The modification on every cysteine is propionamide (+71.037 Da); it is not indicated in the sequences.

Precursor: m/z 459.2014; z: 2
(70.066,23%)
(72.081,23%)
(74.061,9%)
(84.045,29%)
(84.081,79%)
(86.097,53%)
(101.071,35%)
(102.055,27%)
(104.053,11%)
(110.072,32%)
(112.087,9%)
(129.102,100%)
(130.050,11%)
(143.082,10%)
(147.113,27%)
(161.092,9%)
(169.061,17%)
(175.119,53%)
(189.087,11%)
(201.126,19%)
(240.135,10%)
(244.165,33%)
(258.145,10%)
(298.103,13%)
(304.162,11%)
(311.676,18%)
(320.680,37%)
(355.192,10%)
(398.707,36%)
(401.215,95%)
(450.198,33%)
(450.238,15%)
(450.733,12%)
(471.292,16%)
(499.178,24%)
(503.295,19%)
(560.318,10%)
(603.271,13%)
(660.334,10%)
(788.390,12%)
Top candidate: QGESDPER (99%)
Modifications: none | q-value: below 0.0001 | Protein's organism: Bos taurus | Observed mass: 916.388 Da | Residues the ladder does not order: Q1-E3, S4-D5
Fragment assignments:
P immonium	70.07
E-H2O immonium	84.05
a1	101.07
E immonium	102.06
R-NH3 immonium	112.09
b2-NH3	169.06
y1	175.12
b3-NH3	298.10
y2	304.16
y3	401.22
p-H2O(2+)	450.20
b5-H2O	499.18
y5	603.27

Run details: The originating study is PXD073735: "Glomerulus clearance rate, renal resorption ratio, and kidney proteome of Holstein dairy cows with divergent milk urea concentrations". The sample originates from Bos taurus. Digestion enzyme: trypsin. Mass spectrometer: Q Exactive HF.